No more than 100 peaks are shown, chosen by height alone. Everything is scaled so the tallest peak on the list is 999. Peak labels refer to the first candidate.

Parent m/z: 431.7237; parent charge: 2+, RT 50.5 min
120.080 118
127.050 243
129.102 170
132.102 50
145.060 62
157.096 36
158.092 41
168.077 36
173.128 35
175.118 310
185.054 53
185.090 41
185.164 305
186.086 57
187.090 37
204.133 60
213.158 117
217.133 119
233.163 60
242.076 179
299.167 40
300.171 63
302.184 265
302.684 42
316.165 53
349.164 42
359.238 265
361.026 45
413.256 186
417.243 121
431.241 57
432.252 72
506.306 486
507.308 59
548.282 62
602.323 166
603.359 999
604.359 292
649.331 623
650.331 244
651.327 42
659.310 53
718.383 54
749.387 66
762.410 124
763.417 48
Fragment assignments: 175.12 is y1 +R, 359.24 is y3 +AL, 506.31 is y4 +F, 603.36 is y5 +P, 302.18 is y5^2+, 718.38 is y6 +D, 145.06 is b2 +GS, 158.09 is y1-NH3, 127.05 is b2-H2O, 242.08 is b3-H2O, 316.17 is internal PFA, 120.08 is imm F, 302.68 is y5^2+ isotope, 507.31 is y4 isotope, 604.36 is y5 isotope
Leading candidate: GSDPFALR (confident)
PTMs: none | Elemental formula: C38H59N11O12 | Mass error: -1.9 ppm | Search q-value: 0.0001 | Precursor neutral mass: 861.433 Da | Residues whose order the peaks leave open: G1-S2, A6-L7

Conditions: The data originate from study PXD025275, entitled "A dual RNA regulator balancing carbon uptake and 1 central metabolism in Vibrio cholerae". Sample: Vibrio cholerae O1 biovar El Tor str. N16961. Anti-FLAG co-immunoprecipitation from mid-log LB cultures; SP3 cleanup, reduction, alkylation, trypsin digestion; nanoLC on Acclaim PepMap C18 (50 cm) coupled to Q Exactive Plus; Proteome Discoverer SequestHT search. Conditions of this sample: material: cell lysate immunoprecipitate; genotype: wild type with SPA-tagged vcdP over-expression plasmid; treatment: anti-FLAG pull-down; medium: LB; time: mid-log phase. The enzyme used for digestion was trypsin. MS instrument: Q Exactive Plus | fragmentation: HCD.